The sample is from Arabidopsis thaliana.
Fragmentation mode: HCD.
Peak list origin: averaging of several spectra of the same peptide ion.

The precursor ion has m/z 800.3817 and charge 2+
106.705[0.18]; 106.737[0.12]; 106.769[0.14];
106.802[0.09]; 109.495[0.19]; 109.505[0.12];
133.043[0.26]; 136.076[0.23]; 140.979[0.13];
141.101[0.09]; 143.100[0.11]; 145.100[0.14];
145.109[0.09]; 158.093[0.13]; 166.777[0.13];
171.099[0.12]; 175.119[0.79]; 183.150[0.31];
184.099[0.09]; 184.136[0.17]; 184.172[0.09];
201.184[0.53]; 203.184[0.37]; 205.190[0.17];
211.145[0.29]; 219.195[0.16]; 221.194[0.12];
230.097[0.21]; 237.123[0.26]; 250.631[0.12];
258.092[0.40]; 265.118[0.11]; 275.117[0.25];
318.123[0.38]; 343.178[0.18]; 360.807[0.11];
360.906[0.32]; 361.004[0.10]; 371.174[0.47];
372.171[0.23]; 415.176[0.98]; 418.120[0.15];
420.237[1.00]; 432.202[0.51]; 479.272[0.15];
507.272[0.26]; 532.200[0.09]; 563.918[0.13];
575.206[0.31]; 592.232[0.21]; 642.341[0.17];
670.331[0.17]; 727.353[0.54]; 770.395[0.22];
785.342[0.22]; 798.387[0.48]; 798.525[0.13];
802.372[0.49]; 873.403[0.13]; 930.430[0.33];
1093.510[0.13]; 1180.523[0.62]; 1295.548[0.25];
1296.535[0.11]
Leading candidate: [+304.2054]-DSYGAPLC[+57.0215]PC[+57.0215]R [99%]
Modified residues: an iTRAQ 8-plex tag on the N-terminus, carbamidomethylation on C8 and carbamidomethylation on C10; Molecular formula: C60[13C]7H106N19[15N]O21S2; Cleavages seen: 8 of 10; Protein: Ferredoxin-thioredoxin reductase catalytic chain, chloroplastic (FTRC, Q9SJ89); Species: Arabidopsis thaliana; Order taken from the database: P6-L7, P9-C10
Annotated peaks: 133.043 -> imm C(cam), 136.076 -> imm Y, 158.093 -> y1-NH3, 175.119 -> y1, 183.150 -> internal-PL-CO, 211.145 -> internal-PL, 230.097 -> internal-C[+57.0215]P-CO, 258.092 -> internal-C[+57.0215]P, 318.123 -> y2-NH3, 371.174 -> internal-PLC[+57.0215], 415.176 -> y3-NH3, 418.120 -> internal-C[+57.0215]PC[+57.0215], 420.237 -> b1, 432.202 -> y3, 479.272 -> a2, 507.272 -> b2, 575.206 -> y4-NH3, 592.232 -> y4, 642.341 -> a3, 670.331 -> b3, 727.353 -> b4, 770.395 -> a5, 785.342 -> y6-NH3, 798.387 -> b5, 802.372 -> y6, 873.403 -> y7, 930.430 -> y8, 1093.510 -> y9, 1180.523 -> y10